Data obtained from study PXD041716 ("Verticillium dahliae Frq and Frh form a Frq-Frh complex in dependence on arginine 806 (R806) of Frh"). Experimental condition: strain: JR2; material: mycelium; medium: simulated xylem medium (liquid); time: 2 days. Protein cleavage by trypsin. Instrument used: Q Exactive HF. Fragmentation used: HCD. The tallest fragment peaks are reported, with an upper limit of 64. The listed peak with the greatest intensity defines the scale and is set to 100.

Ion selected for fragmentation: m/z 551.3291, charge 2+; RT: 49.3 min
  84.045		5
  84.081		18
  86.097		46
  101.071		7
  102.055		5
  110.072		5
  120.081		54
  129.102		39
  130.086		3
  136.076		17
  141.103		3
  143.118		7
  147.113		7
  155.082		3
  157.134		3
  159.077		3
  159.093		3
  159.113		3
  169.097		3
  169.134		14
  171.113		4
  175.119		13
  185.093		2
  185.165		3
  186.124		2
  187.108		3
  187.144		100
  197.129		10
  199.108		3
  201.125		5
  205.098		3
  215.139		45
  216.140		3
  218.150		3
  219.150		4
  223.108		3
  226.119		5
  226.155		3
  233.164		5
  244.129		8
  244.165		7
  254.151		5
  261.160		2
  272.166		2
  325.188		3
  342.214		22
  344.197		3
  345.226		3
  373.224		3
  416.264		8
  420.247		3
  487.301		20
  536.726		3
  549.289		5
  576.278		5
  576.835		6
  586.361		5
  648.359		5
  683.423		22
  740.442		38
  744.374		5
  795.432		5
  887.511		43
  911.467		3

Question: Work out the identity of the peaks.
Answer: y(1)+ at 175.119, y(3)+ at 345.226, y(4)+ at 416.264, y(5)+ at 487.301, y(6)+ at 586.361, y(7)+ at 683.423, y(7)++ at 342.214, y(8)+ at 740.442, y(9)+ at 887.511, b(2)+ at 215.139, b(2)-H2O+ at 197.129, b(3)-H2O+ at 344.197, a(2)+ at 187.144, internal VA-CO at 143.118, internal GP at 155.082, internal VA at 171.113, internal FG at 205.098, internal LF-CO at 233.164, internal GPV at 254.151, internal LF at 261.160, internal GPVA at 325.188, imm. L/I at 86.097, imm. F at 120.081, b(2)+ isotope at 216.140

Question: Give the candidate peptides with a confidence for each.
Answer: TLFGPVAAAVR - high

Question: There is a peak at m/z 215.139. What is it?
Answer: The ion b(2)+ gives the peak at m/z 215.139; it corresponds to the first 2 residues (TL), charge 1+.

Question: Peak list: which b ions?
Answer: b2.